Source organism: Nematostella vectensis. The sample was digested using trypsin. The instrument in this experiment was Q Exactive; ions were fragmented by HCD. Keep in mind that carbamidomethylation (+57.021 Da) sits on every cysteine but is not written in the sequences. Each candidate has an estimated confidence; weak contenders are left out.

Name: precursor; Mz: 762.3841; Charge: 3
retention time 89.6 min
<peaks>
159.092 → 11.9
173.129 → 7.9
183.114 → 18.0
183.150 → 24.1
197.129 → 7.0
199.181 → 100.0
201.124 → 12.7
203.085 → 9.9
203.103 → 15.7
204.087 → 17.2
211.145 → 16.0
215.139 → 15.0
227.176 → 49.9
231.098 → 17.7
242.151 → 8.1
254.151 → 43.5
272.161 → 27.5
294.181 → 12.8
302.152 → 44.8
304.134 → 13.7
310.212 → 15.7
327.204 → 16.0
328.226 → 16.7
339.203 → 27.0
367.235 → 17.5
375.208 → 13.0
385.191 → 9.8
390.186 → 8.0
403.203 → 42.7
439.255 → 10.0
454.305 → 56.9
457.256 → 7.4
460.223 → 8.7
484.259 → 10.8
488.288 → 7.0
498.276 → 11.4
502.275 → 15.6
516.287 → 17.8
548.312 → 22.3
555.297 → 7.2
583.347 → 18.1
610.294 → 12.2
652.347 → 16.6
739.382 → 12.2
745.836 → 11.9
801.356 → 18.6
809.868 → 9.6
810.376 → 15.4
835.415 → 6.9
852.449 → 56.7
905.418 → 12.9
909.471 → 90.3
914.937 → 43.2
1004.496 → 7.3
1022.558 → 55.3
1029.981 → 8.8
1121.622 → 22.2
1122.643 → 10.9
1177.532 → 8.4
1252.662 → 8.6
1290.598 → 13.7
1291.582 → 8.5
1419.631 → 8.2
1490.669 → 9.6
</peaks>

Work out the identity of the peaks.
294.181,y2 +FK
555.297,y4 +NF
652.347,y5 +P
739.382,y6 +S
1290.598,y12
1419.631,y13 +E
1490.669,y14 +A
745.836,y14++
809.868,y15++ +Q
914.937,y17++ +PI
1029.981,y19++ +TE
227.176,b2 +LI
328.226,b3 +T
801.356,y15-NH3++
310.212,b3-H2O
439.255,b4-H2O
199.181,a2
339.203,int. PIQ
810.376,y15++ iso1

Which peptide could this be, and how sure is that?
LITEPIQAEGGDNHASPNFFK
Posterior probability: 99%

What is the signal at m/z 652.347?
m/z 652.347: y5, the last 5 residues (PNFFK), charge 1+.

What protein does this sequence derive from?
(S)-3-amino-2-methylpropionate transaminase (NEMVEDRAFT_v1g227385, A7SPT6), residues 245 to 265.

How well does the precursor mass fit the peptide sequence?
The error is +7.9 ppm, given a calculated m/z of 762.3781.